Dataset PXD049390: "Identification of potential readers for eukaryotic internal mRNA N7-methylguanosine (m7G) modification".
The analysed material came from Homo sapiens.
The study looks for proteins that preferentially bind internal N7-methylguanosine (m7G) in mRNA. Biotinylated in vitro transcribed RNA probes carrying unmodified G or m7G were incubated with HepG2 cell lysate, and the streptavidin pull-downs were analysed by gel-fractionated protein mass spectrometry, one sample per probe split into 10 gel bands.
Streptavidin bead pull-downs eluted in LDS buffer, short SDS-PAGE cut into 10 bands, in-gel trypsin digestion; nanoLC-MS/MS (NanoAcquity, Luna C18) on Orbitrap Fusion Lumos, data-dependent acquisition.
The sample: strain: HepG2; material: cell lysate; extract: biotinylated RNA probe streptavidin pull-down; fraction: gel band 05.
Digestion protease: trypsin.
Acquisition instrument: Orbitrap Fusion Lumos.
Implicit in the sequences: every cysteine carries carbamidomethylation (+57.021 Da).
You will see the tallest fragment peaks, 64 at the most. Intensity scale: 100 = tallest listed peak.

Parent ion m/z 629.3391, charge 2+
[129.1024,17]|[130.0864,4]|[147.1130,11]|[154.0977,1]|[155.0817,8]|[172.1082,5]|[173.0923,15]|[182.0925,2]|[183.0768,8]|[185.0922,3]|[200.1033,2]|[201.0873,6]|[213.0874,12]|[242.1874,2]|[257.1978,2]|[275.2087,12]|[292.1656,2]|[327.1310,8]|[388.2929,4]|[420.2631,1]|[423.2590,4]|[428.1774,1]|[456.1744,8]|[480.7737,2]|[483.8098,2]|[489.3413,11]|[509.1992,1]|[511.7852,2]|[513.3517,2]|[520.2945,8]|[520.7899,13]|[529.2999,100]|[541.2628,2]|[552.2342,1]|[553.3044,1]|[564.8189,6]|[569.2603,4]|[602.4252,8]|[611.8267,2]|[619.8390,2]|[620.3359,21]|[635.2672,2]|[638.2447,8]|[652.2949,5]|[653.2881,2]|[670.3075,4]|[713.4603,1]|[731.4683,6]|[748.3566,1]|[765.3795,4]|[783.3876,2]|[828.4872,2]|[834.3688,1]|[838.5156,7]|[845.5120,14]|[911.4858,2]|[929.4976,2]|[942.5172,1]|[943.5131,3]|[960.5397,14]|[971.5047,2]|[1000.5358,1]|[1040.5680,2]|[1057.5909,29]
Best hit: Q[+0.9840]APDNEITIKK
Conf.: 98%
Modified residues: deamidation on Q1; Elemental formula: C54H92N14O20; Calculated monoisotopic mass: 1256.6612 Da; Bonds covered: 10 of 10; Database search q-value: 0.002; Protein's organism: Homo sapiens; Neutral mass: 1256.664 Da; Order not shown by the fragments: none
Marked peaks: 529.2999 = y9++, 1057.5909 = y9, 620.3359 = parent-H2O++, 129.1024 = y1-H2O, 173.0923 = a2, 845.5120 = y7, 960.5397 = y8, 520.7899 = y9-NH3++, 275.2087 = y2, 213.0874 = internal-PD, 147.1130 = y1, 489.3413 = y4, 602.4252 = y5, 456.1744 = internal-PDNE, 520.2945 = y9-H2O++, 183.0768 = b2-H2O, 327.1310 = internal-PDN, 638.2447 = b6-H2O, 564.8189 = y10++, 201.0873 = b2, 731.4683 = y6, 130.0864 = y1-NH3, 569.2603 = internal-PDNEI, 388.2929 = y3, 670.3075 = internal-PDNEIT, 423.2590 = y7++, 943.5131 = y8-NH3, 185.0922 = internal-PD-CO, 242.1874 = internal-IK, 257.1978 = y2-H2O, 480.7737 = y8++, 1040.5680 = y9-NH3, 828.4872 = y7-NH3, 713.4603 = y6-H2O, 509.1992 = b5-H2O